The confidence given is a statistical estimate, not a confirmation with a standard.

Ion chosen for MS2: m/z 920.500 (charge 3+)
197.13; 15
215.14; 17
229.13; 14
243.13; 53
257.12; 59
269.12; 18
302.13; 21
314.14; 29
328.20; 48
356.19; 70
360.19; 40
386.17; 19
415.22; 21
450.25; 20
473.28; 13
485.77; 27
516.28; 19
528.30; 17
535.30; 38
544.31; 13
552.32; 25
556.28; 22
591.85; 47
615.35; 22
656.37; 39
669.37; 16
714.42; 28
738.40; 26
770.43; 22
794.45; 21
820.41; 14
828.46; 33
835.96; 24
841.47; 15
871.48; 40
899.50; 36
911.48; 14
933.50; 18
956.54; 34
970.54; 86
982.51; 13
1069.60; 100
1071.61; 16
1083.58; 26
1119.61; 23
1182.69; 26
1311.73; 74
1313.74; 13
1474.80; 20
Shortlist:
* VGAGAPVYLAAVLEYLTAEILELAGNAA, probability 0.90
Elemental formula: C127H203N29O39; Theoretical neutral mass: 2758.4793 Da; Matched intensity: 55%; Bonds covered: 11 of 27; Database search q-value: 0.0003; Order not shown by the fragments: V1-A5, P6-V7, Y8-L9, L16-E19, I20-E22, L23-A28
Peak assignments:
257.12 → y3-H2O
302.13 → TAE internal
328.20 → a5
356.19 → b5
360.19 → PVY internal
386.17 → y5-NH3
415.22 → LTAE internal
473.28 → PVYL internal
516.28 → y6
544.31 → PVYLA internal
552.32 → b7
615.35 → PVYLAA internal
828.46 → b9
871.48 → y9
899.50 → b10
970.54 → b11
982.51 → y10-H2O
1069.60 → b12
1182.69 → b13
1311.73 → b14
1474.80 → b15

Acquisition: Sample: Mus musculus. Conditions of this sample: material: brain. The digest was prepared with trypsin. Measured on Q Exactive.